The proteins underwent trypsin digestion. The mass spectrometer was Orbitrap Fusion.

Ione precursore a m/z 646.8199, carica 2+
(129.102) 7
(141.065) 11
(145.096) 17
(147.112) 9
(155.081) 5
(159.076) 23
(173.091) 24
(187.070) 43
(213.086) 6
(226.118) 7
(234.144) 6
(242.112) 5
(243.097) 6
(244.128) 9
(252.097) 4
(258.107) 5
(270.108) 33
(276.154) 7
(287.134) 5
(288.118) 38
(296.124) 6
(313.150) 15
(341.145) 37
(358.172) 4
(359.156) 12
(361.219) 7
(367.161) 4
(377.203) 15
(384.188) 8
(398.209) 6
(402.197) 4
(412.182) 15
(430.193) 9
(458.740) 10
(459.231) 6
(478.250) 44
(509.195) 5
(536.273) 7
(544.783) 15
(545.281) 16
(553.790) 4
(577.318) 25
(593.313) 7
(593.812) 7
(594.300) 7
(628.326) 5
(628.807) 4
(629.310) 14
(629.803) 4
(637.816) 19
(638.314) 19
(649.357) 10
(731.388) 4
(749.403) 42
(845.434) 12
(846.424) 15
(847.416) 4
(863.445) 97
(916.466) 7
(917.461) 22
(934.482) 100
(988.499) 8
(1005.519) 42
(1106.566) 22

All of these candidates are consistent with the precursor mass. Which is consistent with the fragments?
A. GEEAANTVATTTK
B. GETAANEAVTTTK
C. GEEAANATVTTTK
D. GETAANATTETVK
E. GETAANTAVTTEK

Final answer: E, GETAANTAVTTEK. The b and y ion matches total 4 for A, 11 for B, 4 for C, 12 for D and 15 for E.

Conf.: very strong, 99%
Assignments:
y1: 147.112
y2: 276.154
y3: 377.203
y4: 478.250
y5: 577.318
y7: 749.403
y8: 863.445
y9: 934.482
y10: 1005.519
y11: 1106.566
y11^2: 553.790
b2: 187.070
b3: 288.118
b4: 359.156
b5: 430.193
y1-18: 129.102
y7-18: 731.388
y8-18: 845.434
y8-17: 846.424
y9-18: 916.466
y9-17: 917.461
y9-18^2: 458.740
y9-17^2: 459.231
y10-17: 988.499
y11-18^2: 544.783
b3-18: 270.108
b4-18: 341.145
b5-18: 412.182
a2: 159.076
a5: 402.197
prec-18^2: 637.816
TA-28 internal: 145.096
TA-18 internal: 155.081
TA internal: 173.091
TAA-18 internal: 226.118
TAA internal: 244.128
ANT internal: 287.134
TAAN internal: 358.172
y11-18^2 iso1: 545.281
prec-18^2 iso1: 638.314